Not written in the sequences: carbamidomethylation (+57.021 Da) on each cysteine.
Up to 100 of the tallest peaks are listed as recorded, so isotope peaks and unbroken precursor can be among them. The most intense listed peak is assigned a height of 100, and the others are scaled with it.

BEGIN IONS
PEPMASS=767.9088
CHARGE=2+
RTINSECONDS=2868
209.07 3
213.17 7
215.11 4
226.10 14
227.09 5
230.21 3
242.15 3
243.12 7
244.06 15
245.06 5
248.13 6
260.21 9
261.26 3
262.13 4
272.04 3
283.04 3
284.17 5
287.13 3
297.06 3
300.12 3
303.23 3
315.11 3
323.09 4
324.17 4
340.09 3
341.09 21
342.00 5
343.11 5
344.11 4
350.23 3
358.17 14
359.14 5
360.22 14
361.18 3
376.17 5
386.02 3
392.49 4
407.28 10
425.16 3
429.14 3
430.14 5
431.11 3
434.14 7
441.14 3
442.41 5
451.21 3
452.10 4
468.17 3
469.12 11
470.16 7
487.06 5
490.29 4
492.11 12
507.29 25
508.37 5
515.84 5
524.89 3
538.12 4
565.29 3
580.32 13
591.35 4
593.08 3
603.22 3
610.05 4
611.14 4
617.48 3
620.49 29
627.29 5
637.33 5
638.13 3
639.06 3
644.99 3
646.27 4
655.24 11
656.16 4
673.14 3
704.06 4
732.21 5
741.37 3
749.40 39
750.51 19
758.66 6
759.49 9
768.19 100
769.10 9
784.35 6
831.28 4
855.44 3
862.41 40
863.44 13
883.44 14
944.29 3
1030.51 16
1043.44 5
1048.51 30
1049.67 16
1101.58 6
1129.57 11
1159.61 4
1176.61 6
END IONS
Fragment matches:
b3-18: 244.06
y4: 492.11
y2: 248.13
b10: 1043.44
y11^2: 637.33
b3: 262.13
b8: 831.28
y5: 591.35
b9: 944.29
Leading candidate: FGGSMTLHIVPFTK
Est. probability: 85%
Molecular formula: C72H111N17O18S; Monoisotopic mass: 1533.8014 Da; Precursor error: +1.1 ppm; Share of listed intensity explained: 7%; Backbone bonds with an ion: 5 of 13; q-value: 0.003; Species: Bacillus subtilis; Residues whose order the peaks leave open: F1-G3, S4-H8, P11-F12, T13-K14

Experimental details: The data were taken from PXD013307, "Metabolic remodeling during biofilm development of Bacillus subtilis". This one is from Bacillus subtilis subsp. subtilis NCIB 3610 = ATCC 6051 = DSM 10. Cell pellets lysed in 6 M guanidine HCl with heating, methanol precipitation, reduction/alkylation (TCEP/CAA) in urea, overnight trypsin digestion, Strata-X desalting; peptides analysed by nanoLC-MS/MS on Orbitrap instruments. Conditions of this sample: strain: NCIB 3610; material: pellicle biofilm cells; time: 28 h. The digestion used trypsin. Fragmentation used: HCD. Fragment masses are of low resolution, good to about 0.5 m/z.